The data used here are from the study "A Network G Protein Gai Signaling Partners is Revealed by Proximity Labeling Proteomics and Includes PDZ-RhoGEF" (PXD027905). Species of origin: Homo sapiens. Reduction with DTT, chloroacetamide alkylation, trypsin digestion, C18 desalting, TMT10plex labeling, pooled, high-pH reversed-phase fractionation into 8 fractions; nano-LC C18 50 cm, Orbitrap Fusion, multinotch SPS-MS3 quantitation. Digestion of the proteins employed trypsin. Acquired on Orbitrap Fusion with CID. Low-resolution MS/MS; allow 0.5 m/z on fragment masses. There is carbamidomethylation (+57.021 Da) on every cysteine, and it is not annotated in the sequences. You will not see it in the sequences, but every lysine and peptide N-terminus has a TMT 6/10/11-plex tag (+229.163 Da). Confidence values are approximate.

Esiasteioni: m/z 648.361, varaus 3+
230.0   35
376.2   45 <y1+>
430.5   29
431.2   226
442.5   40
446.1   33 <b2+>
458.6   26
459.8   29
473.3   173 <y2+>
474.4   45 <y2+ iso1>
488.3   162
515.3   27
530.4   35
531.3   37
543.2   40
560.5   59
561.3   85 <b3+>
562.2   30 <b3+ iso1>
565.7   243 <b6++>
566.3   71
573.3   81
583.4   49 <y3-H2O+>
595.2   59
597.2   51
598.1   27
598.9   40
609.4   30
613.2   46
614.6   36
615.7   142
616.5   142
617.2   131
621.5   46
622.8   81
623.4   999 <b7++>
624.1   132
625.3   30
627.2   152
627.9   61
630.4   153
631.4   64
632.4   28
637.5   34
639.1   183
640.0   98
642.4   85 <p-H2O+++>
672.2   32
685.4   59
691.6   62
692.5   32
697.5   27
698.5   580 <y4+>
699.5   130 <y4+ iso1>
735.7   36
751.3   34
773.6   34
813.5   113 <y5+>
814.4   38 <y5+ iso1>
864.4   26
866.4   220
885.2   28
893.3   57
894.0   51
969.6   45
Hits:
1) SEDKPDDPQPK [very high, 99%]
Modifications: only the fixed ones
Formula: C76[13C]12H142N17[15N]3O28
Intensity explained: 44%
Observed mass: 1942.061 Da